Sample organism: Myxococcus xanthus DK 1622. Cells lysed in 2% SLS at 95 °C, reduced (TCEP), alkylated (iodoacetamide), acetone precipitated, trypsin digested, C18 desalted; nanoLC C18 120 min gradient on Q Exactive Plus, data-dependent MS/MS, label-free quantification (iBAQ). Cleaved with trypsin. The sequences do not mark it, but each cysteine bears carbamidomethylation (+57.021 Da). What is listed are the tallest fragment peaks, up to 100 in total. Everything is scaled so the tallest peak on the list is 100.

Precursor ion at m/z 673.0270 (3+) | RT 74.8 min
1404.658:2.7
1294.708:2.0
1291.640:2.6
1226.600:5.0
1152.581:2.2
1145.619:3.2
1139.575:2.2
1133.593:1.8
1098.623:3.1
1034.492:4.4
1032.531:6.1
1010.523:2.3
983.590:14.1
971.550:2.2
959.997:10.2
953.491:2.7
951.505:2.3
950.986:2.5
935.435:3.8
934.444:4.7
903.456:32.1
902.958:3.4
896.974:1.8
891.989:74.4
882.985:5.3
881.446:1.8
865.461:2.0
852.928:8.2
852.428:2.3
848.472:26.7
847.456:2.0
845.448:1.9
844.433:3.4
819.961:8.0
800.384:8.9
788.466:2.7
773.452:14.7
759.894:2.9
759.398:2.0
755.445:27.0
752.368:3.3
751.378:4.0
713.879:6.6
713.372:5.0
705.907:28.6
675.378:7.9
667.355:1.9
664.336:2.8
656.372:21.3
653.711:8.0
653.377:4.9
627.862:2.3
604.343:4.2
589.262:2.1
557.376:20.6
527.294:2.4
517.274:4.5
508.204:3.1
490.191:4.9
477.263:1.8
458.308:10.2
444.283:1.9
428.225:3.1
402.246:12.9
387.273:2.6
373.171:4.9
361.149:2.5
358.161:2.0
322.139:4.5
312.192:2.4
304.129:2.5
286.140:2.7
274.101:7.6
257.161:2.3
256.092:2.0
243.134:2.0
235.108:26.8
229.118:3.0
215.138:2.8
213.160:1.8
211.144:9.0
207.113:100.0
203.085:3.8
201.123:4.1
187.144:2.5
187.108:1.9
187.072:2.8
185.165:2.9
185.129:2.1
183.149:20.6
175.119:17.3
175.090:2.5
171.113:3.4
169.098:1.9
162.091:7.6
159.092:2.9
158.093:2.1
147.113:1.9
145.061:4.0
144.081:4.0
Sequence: SFSGEVVGRDPLTDVALVR [high]
Chemical formula: C88H145N25O29
Theoretical neutral mass: 2016.0640 Da
Mass error: -2.4 ppm
Intensity explained: 69%
Backbone bonds with an ion: 14 of 18
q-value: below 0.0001
From protein: Peptidase, S1C (Protease Do) subfamily (MXAN_2995, Q1D819)
Location: 147-165
Measured neutral mass: 2016.059 Da
Matched peaks: internal SG = 145.061; y(1)-NH3 = 158.093; internal VA = 171.113; y(1) = 175.119; internal PL-CO = 183.149; internal AL = 185.129; internal LV-CO = 185.165; internal GE = 187.072; internal LT-CO = 187.144; internal EV-CO = 201.123; a(2) = 207.113; internal PL = 211.144; internal LV = 213.160; internal LT = 215.138; internal EV = 229.118; b(2) = 235.108; internal SGE-H2O = 256.092; y(2)-NH3 = 257.161; internal SGE = 274.101; internal GEV = 286.140; b(3)-H2O = 304.129; internal PLT = 312.192; b(3) = 322.139; b(4)-H2O = 361.149; internal SGEV = 373.171; y(3) = 387.273; internal VGRD = 428.225; y(4) = 458.308; b(5)-H2O = 490.191; b(5) = 508.204; y(5) = 557.376; b(6)-H2O = 589.262; y(11)++ = 627.862; y(12)++ = 656.372; b(13)-H2O++ = 664.336; parent-NH3+++ = 667.355; y(13)++ = 705.907; y(14)++ = 755.445; y(7) = 773.452; y(15)++ = 819.961; y(16)++ = 848.472; y(17)-H2O++ = 882.985; y(17)++ = 891.989; y(9) = 983.590; b(10) = 1034.492; y(10) = 1098.623; y(12)-NH3 = 1294.708